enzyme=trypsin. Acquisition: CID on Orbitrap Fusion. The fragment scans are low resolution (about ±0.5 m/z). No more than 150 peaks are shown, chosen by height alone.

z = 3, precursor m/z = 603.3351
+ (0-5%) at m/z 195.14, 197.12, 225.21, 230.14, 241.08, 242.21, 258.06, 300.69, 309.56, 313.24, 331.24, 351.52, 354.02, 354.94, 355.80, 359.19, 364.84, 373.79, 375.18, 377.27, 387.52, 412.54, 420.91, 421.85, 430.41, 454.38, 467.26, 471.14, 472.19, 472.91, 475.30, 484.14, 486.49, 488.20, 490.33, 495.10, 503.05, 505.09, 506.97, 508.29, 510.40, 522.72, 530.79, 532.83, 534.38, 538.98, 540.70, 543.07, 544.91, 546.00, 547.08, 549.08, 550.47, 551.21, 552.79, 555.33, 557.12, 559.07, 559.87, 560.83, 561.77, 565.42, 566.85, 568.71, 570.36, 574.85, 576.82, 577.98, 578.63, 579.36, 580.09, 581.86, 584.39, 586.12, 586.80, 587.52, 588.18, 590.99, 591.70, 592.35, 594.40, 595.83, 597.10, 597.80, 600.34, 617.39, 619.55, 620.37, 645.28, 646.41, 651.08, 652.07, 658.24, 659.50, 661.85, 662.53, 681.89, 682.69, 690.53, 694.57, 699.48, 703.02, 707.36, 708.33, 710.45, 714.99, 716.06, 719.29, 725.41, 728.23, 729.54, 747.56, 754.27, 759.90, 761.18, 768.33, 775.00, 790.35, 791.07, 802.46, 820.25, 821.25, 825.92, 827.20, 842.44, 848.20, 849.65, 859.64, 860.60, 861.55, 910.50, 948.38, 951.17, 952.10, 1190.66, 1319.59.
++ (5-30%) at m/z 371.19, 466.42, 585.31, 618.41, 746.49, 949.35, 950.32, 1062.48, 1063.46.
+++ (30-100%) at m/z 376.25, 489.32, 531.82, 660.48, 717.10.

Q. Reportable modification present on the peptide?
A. Yes. To be listed: a TMT 6/10/11-plex tag on the N-terminus, carbamidomethylation on C4 and a TMT 6/10/11-plex tag on K11.

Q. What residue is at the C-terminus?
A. Lysine, i.e. K.

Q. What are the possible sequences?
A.
#1 [TMT6plex]-ELSC[Carbamidomethyl]TELQELK[TMT6plex], near certain, 99%

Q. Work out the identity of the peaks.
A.
  376.25 y1+
  489.32 y2+
  618.41 y3+
  746.49 y4+
  373.79 y4++
  430.41 y5++
  472.19 b2+
  719.29 b4+
  949.35 b6+
  475.30 b6++
  1062.48 b7+
  531.82 b7++
  595.83 b8++
  660.48 b9++
  717.10 b10++
  377.27 y1+ M+1
  490.33 y2+ M+1
  619.55 y3+ M+1
  747.56 y4+ M+1
  950.32 b6+ M+1
  1063.46 b7+ M+1